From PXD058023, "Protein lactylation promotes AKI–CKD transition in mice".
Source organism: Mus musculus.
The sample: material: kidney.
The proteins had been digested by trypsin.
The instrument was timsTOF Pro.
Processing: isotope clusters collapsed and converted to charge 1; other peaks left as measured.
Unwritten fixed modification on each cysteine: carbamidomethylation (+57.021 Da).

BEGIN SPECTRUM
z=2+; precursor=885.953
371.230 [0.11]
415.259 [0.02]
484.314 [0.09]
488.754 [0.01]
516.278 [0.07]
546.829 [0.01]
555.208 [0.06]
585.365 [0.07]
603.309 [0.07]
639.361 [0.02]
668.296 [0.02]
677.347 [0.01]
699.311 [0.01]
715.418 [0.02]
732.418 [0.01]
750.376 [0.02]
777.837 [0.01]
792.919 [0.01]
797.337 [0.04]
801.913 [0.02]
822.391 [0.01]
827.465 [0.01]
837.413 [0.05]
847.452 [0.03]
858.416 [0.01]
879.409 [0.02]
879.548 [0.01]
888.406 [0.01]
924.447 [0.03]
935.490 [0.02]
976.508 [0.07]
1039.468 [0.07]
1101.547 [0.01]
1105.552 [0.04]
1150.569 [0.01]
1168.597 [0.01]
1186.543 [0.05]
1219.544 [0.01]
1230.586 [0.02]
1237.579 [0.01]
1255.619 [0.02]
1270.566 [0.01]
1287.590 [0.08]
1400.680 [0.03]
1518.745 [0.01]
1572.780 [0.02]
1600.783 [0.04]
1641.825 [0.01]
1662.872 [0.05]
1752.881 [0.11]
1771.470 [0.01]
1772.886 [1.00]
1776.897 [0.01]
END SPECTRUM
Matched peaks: {"y5": 516.28, "y6 +S": 603.31, "y7 +F": 750.38, "y8 +S": 837.41, "y9 +S": 924.45, "y10 +D": 1039.47, "y11 +F": 1186.54, "y12 +T": 1287.59, "y13 +L": 1400.68, "y14 +K(+72.02)": 1600.78, "b3 +GLK(+72.02)": 371.23, "b4 +L": 484.31, "b5 +T": 585.37, "b6 +F": 732.42, "b7 +D": 847.45, "b10 +SSF": 1168.60, "b11 +S": 1255.62, "y12-NH3": 1270.57, "b10-H2O": 1150.57, "internal K(+72.02)LT": 415.26}
Peptide: GLK(+72.02)LTFDSSFSPNTGK
Estimated probability: 0.90
Chemical formula: C79H123N19O27 | Share of listed intensity explained: 34% | Bond coverage: 10 of 15 | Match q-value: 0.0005 | Organism: Mus musculus | Neutral mass: 1769.891 Da